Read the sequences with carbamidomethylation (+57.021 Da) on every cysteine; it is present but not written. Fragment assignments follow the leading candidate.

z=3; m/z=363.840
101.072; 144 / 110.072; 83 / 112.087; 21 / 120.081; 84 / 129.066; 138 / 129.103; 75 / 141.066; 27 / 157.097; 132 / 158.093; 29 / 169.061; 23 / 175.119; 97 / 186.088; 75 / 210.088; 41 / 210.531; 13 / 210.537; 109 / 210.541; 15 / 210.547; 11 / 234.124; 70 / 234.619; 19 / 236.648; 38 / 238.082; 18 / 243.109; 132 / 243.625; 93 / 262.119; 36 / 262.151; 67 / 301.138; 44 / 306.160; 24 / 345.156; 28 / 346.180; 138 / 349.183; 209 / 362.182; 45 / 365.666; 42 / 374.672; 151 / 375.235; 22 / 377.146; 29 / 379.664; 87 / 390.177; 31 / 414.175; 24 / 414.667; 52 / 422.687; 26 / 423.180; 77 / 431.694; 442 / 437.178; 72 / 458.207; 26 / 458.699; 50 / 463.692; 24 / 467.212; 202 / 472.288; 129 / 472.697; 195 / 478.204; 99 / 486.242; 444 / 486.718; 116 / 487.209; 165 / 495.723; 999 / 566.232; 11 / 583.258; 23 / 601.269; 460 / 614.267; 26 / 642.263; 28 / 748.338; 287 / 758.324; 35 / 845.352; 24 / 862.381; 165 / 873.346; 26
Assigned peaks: y1 +R (175.12) | y2 +S (262.15) | y3 +S (349.18) | y4 +H (486.24) | y4²⁺ (243.63) | y5 +D (601.27) | y5²⁺ (301.14) | y6 +F (748.34) | y6²⁺ (374.67) | y7 +N (862.38) | y7²⁺ (431.69) | y8²⁺ +A (467.21) | y9²⁺ +G (495.72) | b2 +VG (157.10) | y1-NH3 (158.09) | y4-H2O²⁺ (234.62) | y5-H2O (583.26) | y6-H2O²⁺ (365.67) | y7-NH3 (845.35) | y7-H2O²⁺ (422.69) | y7-NH3²⁺ (423.18) | y8-NH3²⁺ (458.70) | y9-H2O²⁺ (486.72) | y9-NH3²⁺ (487.21) | a2 (129.10) | internal-GA-CO (101.07) | internal-GA (129.07) | internal-AN (186.09) | internal-NF-CO (234.12) | internal-GAN (243.11) | internal-NF (262.12) | internal-NFD (377.15) | internal-GANF (390.18) | immonium H (110.07) | immonium R-NH3 (112.09) | immonium F (120.08)
Call: VGANFDHSSR
Confidence: 0.99
Runners-up: n/a
Modified residues: none; Monoisotopic mass: 1088.4999 Da; Intensity explained: 79%; Source protein: Centrosomal AT-AC splicing factor (CENATAC, Q86UT8); Residues whose order the peaks leave open: none

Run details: Sample from Homo sapiens. Experimental condition: strain: U2OS; material: cells; method: Q Exactive HF; fraction: F2. Digestion: trypsin. Frag. method: HCD.